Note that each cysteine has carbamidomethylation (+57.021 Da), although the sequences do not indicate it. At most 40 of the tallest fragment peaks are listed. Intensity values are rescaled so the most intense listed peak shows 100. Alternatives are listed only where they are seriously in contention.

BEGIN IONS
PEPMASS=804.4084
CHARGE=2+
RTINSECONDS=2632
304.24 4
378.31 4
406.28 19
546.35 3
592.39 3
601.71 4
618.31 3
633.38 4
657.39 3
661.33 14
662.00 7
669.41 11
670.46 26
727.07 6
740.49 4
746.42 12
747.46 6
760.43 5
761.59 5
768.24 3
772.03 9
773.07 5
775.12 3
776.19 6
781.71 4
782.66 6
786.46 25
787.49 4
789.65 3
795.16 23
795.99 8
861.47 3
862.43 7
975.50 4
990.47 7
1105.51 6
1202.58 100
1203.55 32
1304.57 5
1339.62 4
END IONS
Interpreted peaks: 304.24: y2 +ER, 546.35: y4 +LE, 633.38: y5 +S, 746.42: y6 +I, 861.47: y7 +D, 990.47: y8 +E, 1105.51: y9 +D, 1202.58: y10 +P, 601.71: y10++, 1339.62: y11 +H, 670.46: y11++, 727.07: y12++ +I, 406.28: b3 +(ac)-LIH, 618.31: b5 +PD, 862.43: b7 +ED, 975.50: b8 +I, 1304.57: b11 +SLE, 661.33: y11-H2O++, 378.31: a3, 795.16: precursor-H2O++, 1203.55: y10 iso1
Assignment: (ac)-LIHPDEDISLEER
Conf.: probable, 85%
Next best: nothing close
Mods: acetylation on the N-terminus
Calculated mass: 1606.7839 Da
Bonds covered: 10 of 12
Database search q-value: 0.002
Measured neutral mass: 1606.802 Da
Stretches of unproven order: L10-E11, E12-R13

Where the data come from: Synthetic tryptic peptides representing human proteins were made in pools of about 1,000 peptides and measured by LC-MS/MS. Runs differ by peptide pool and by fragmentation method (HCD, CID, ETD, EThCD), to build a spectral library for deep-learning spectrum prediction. Sample conditions: run type: standard; material: synthetic tryptic peptide pool. Spectra from Orbitrap Fusion ETD, fragmentation method CID. The fragment scans are low resolution (about ±0.5 m/z). Material: synthetic peptides.